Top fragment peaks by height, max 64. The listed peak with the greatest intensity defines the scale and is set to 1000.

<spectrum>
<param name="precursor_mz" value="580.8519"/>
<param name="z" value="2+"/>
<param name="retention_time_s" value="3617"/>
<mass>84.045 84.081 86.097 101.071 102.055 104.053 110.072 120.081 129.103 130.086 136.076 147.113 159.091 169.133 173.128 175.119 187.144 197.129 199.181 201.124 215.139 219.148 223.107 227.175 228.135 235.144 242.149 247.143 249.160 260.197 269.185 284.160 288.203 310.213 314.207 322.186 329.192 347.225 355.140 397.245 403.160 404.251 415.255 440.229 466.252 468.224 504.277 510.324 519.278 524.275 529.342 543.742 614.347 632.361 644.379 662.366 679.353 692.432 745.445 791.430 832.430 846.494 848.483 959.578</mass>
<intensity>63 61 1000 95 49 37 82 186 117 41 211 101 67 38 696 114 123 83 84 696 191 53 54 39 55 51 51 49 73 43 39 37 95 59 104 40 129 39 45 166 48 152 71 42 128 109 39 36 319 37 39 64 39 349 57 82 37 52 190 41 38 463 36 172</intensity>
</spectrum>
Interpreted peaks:
147.113: y1
519.278: y4
632.361: y5
745.445: y6
201.124: b2
129.103: y1-H2O
130.086: y1-NH3
614.347: y5-H2O
173.128: a2
199.181: internal-IL-CO
227.175: internal-IL
84.045: imm(E-H2O)
84.081: imm(K-NH3)
86.097: imm(L/I)
102.055: imm(E)
Call: SISKILKEN[Deamidated]K (prob. 85%)
PTMs: deamidation on N9 | Formula: C51H93N13O17 | Precursor mass error: +6.9 ppm | Intensity explained: 48% | Backbone bonds with an ion: 5 of 9 | Protein: N-sulfoglucosamine sulfohydrolase (PSYICH_LOCUS7952, A0A9P0CWP3) | Residues: 107-116 | Measured neutral mass: 1159.689 Da | Order not shown by the fragments: S1-I2, S3-K4, K7-N9

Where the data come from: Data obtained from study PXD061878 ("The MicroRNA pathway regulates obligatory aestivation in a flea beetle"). The origin of the sample is Psylliodes chrysocephalus. Sample conditions: material: whole body, adult females (pool of 4). Digest: trypsin. MS2 spectra: HCD, acquired on Q Exactive.